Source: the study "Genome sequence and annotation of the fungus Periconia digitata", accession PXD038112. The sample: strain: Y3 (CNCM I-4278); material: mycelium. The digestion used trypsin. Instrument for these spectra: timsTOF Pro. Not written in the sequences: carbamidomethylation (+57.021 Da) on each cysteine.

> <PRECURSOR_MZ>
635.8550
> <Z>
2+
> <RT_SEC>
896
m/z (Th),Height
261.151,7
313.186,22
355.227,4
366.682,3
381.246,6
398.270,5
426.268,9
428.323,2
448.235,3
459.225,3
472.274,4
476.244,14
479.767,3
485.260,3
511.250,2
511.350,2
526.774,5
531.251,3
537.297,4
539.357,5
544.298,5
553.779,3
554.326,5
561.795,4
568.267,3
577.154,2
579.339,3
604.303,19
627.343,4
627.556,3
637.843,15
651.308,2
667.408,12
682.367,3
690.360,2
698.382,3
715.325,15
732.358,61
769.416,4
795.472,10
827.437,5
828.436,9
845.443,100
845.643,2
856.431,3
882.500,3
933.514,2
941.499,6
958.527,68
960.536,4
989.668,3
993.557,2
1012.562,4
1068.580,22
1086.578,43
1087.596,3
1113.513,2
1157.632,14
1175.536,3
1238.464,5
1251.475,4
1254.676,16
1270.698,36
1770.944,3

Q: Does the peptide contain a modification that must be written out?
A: Modifications to report: none.

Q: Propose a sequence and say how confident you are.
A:
1. IAQILQQSQNK: firm, 99%

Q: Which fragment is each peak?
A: y7 (845.443), y8 (958.527), y6 (732.358), y9 (1086.578), precursor (1270.698), y9-H2O (1068.580), b3 (313.186), y5 (604.303), y6-NH3 (715.325), y10 (1157.632), y4 (476.244), b6 (667.408), b7 (795.472), b4 (426.268), y2 (261.151), y8-NH3 (941.499), y7-H2O (827.437), b5 (539.357), precursor-NH3++ (627.343), b8 (882.500), y8++ (479.767), y6++ (366.682), y4-NH3 (459.225)

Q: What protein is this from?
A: Band 7 domain-containing protein (PDIGIT_LOCUS8175, A0A9W4UIV3), residues 352 to 362.

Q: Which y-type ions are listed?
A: y2, y4, y5, y6, y7, y8, y9 and y10.

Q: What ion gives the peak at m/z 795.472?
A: The ion at m/z 795.472 is b7, corresponding to the first 7 residues (IAQILQQ), charge 1+.